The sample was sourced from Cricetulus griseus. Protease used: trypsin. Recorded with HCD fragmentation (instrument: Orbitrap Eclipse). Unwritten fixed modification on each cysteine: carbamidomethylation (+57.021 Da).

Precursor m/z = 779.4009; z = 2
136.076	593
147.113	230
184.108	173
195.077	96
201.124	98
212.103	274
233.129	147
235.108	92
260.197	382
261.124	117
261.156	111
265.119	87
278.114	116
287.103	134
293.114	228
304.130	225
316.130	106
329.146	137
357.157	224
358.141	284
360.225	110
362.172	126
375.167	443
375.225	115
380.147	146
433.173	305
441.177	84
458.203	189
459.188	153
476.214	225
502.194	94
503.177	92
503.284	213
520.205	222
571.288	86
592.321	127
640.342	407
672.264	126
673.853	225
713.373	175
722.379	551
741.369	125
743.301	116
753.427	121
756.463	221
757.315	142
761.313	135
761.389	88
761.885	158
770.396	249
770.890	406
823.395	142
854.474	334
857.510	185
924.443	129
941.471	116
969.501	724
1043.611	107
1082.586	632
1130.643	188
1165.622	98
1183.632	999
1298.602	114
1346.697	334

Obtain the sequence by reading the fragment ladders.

Precursor m/z 779.4009, charge 2+, neutral mass 1556.787 Da.

From a start of water plus a proton (19.018), the y ions read from the C-terminal end:
y1 147.113: +128.095 = K
y2 260.197: +113.084 = L/I
y3 375.225: +115.028 = D
y4 503.284: +128.059 = Q
y5 640.342: +137.058 = H
y6 753.427: +113.085 = L/I
y7 854.474: +101.047 = T
y8 969.501: +115.027 = D
y9 1082.586: +113.085 = L/I
y10 1183.632: +101.046 = T
y11 1346.697: +163.065 = Y
Taking the last y ion from MH+ leaves 211.10 = perhaps N + P (order unknown)

b-ion ladder, read starting at the N-terminus, from a single proton (1.007):
b2 212.103: +211.096 = perhaps N + P (order unknown)
b3 375.167: +163.064 = Y
b4 476.214: +101.047 = T
b ion 1298.602: +822.388 = an unassigned stretch
The whole peptide (MH+ - H2O) lies 241.18 above the last b ion, matching perhaps K + L/I (order unknown)

Putting the steps together: [211.096 Da]YTLDTLHQDLK. This is not a full sequence. Read L as L or I.

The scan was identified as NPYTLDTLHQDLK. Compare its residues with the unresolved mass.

NP accounts for the 211.096 gap (calc. 211.096).
The whole peptide comes to 1556.783 Da, against 1556.787 measured.

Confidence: secure
Marked peaks:
147.113: y1
260.197: y2
375.225: y3
503.284: y4
640.342: y5
753.427: y6
854.474: y7
969.501: y8
1082.586: y9
1183.632: y10
592.321: y10^2+
1346.697: y11
673.853: y11^2+
722.379: y12^2+
212.103: b2
375.167: b3
476.214: b4
1298.602: b11
1165.622: y10-H2O
713.373: y12-H2O^2+
195.077: b2-NH3
357.157: b3-H2O
358.141: b3-NH3
458.203: b4-H2O
459.188: b4-NH3
571.288: b5-H2O
184.108: a2
770.396: precursor-H2O^2+
770.890: precursor-NH3^2+
233.129: internal-PY-CO
261.124: internal-PY
265.119: internal-YT
362.172: internal-PYT
136.076: imm. Y